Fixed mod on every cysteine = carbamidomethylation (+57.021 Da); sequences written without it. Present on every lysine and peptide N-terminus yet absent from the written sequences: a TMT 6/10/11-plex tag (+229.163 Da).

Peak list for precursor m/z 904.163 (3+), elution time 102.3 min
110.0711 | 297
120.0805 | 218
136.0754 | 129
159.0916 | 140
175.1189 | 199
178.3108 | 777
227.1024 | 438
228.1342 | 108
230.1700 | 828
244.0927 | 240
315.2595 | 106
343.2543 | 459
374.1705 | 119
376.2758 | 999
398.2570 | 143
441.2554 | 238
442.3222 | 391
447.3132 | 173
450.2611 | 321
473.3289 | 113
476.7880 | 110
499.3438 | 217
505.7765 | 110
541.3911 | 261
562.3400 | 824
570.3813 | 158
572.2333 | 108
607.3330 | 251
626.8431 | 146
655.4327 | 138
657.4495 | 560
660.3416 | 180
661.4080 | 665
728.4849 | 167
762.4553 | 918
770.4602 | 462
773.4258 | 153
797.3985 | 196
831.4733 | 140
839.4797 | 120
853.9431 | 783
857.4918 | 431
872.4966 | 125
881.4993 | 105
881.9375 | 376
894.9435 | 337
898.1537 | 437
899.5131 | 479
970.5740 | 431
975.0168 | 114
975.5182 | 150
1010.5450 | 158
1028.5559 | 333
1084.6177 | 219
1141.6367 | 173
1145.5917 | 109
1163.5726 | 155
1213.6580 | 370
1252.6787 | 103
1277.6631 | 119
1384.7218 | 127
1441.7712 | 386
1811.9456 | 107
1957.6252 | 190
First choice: IVVNDSLNELDQLEHTVGEK
ID confidence: 0.99
Lower-ranked matches: none found
Modifications: only the fixed ones | Monoisotopic mass: 2709.4591 Da | Observed mass: 2709.467 Da | Residues the ladder does not order: G18-E19
Labelled peaks: 110.07 immonium H, 228.13 int. LN, 230.17 intact tag, 244.09 int. NE, 315.26 a1, 343.25 b1, 376.28 y1, 441.26 y6-H2O²⁺, 442.32 b2, 450.26 y6²⁺, 505.78 y7-H2O²⁺, 541.39 b3, 562.34 y3, 626.84 y9-NH3²⁺, 655.43 b4, 661.41 y4, 762.46 y5, 770.46 b5, 839.48 b6-H2O, 857.49 b6, 881.50 y6-H2O, 898.15 p-H2O³⁺, 899.51 y6, 970.57 b7, 975.02 b15²⁺, 975.52 b15²⁺+i, 1010.55 y7-H2O, 1028.56 y7, 1084.62 b8, 1141.64 y8, 1213.66 b9, 1252.68 y9-NH3, 1384.72 y10, 1441.77 b11, 1811.95 b14

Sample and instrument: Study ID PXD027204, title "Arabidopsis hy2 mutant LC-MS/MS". The sample originates from Arabidopsis thaliana. Digestion protease: trypsin. Instrument = Orbitrap Fusion Lumos; fragmentation = HCD.